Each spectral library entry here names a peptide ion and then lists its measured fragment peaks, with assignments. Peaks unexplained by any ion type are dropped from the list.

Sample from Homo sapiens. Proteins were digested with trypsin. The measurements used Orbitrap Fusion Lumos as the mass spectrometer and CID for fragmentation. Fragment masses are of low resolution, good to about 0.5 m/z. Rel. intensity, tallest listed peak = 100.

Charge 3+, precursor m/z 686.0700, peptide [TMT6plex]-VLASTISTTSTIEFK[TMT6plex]
	<376.3, 34> y_1
	<377.3, 3> y_1 iso1
	<451.4, 4> b_7^2+
	<492.9, 10> b_8-H2O^2+
	<505.4, 2> y_2-H2O
	<523.4, 58> y_2
	<524.4, 4> y_2 iso1
	<543.4, 82> b_9-H2O^2+
	<552.5, 13> b_9^2+
	<587.0, 19> b_10-H2O^2+
	<634.4, 6> y_3-H2O
	<637.5, 49> b_11-H2O^2+
	<646.4, 3> b_11^2+
	<652.5, 100> y_3
	<653.5, 12> y_3 iso1
	<694.0, 65> b_12-H2O^2+
	<701.5, 4> b_5
	<702.4, 2> b_5 iso1
	<703.1, 20> b_12^2+
	<758.5, 8> b_13-H2O^2+
	<765.5, 23> y_4
	<766.5, 5> y_4 iso1
	<767.6, 50> b_13^2+
	<796.5, 2> b_6-H2O
	<814.6, 18> b_6
	<815.5, 2> b_6 iso1
	<832.1, 2> b_14-H2O^2+
	<841.1, 40> b_14^2+
	<866.6, 8> y_5
	<867.5, 3> y_5 iso1
	<901.6, 5> b_7
	<953.6, 6> y_6
	<954.4, 1> y_6 iso1
	<984.6, 2> b_8-H2O
	<1002.6, 4> b_8
	<1003.6, 1> b_8 iso1
	<1054.6, 1> y_7
	<1103.7, 4> b_9
	<1104.7, 1> b_9 iso1
	<1190.8, 2> b_10
	<1273.7, 6> b_11-H2O
	<1291.8, 2> b_11
Confidence: 99%

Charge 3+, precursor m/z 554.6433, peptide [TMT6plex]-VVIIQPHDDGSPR
	<272.2, 3> y_2
	<329.2, 5> b_1
	<392.2, 21> y_7^2+
	<416.3, 25> y_4
	<417.4, 2> y_4 iso1
	<428.4, 13> b_2
	<440.8, 100> y_8^2+
	<509.0, 15> b_7^2+
	<531.3, 20> y_5
	<541.4, 73> b_3
	<542.4, 6> b_3 iso1
	<548.9, 37> precursor-H2O^3+
	<566.5, 6> b_8^2+
	<623.9, 19> b_9^2+
	<646.3, 43> y_6
	<647.3, 6> y_6 iso1
	<652.5, 3> b_10^2+
	<654.5, 53> b_4
	<655.5, 5> b_4 iso1
	<667.4, 4> y_12^2+
	<687.0, 10> b_11-H2O^2+
	<695.9, 6> b_11^2+
	<782.6, 86> b_5
	<880.4, 78> y_8
	<881.4, 11> y_8 iso1
	<1008.5, 2> y_9
Confidence: 99%